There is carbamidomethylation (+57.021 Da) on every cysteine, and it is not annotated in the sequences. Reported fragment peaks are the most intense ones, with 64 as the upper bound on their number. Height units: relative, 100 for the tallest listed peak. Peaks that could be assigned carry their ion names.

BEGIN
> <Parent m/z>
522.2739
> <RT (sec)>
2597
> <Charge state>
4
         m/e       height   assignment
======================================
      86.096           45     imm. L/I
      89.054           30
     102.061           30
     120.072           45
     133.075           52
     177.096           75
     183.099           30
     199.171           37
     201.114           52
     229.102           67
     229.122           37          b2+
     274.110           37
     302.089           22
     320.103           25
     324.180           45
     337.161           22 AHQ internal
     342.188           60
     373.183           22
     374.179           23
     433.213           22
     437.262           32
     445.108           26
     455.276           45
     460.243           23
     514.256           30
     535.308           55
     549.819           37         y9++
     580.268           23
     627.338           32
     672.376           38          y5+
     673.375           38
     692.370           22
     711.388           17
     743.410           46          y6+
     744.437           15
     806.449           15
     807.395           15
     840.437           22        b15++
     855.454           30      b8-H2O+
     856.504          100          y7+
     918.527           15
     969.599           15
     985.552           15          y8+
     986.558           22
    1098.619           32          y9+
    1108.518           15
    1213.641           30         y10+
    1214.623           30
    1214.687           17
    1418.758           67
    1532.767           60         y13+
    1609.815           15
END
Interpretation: EVLIVDGFDLELAHQLFK - 0.99
Calculated monoisotopic mass: 2085.1146 Da
Intensity explained: 29%
Bonds covered: 9 of 17
Protein: Polyamine aminopropyltransferase (speE, O25503)
Protein positions: 75-92
Species: Helicobacter pylori
Observed mass: 2085.066 Da
Order not fixed by the main ion series: E1-V2, L3-V5, D6-F8, H14-Q15, L16-K18

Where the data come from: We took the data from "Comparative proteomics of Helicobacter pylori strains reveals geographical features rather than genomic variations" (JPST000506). Protease for the digest: trypsin.